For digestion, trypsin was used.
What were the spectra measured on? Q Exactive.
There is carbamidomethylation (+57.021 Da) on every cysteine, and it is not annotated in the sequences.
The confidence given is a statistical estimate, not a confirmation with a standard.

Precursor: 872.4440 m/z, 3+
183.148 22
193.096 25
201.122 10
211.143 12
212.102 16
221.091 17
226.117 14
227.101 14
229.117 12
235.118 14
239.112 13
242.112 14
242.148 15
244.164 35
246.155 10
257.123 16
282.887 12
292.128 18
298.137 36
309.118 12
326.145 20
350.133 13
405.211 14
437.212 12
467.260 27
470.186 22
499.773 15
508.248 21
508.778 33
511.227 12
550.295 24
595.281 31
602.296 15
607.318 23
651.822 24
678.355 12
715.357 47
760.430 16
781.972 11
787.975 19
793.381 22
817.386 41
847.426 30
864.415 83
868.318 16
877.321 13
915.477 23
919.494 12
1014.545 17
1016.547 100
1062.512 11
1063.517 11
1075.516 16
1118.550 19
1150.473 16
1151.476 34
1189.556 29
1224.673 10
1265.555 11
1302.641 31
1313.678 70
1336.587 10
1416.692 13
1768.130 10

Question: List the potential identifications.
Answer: VAAEHVADAPNNLPAEPPQNLPIHT - almost certain, 99%

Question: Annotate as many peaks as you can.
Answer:
183.148 → internal LP-28
211.143 → internal LP
212.102 → internal PN
226.117 → internal PQ
227.101 → internal EP
239.112 → y2-18
242.148 → b3
257.123 → y2
298.137 → internal PAE
326.145 → internal PNN
437.212 → internal AEHV
467.260 → y4
499.773 → y9-18^2
508.248 → b5
508.778 → y9^2
550.295 → internal PPQNL
595.281 → b12^2
607.318 → b6
651.822 → b13^2
678.355 → b7
793.381 → b8
864.415 → b9
919.494 → y8
1016.547 → y9
1075.516 → b11
1189.556 → b12
1302.641 → b13
1313.678 → y12

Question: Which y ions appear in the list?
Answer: y2, y4, y8, y9 and y12.

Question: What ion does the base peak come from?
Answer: The ion y9 gives the peak at m/z 1016.547; it corresponds to the last 9 residues (PPQNLPIHT), charge 1+.

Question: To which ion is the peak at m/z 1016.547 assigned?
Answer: m/z: 1016.547 | Ion: y9 | Description: the last 9 residues (PPQNLPIHT), charge 1+

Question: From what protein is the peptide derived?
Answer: Nucleobindin-1 (NUCB1, A0A671XHH3), residues 461 to 485; number of other genes with the same peptide: 1.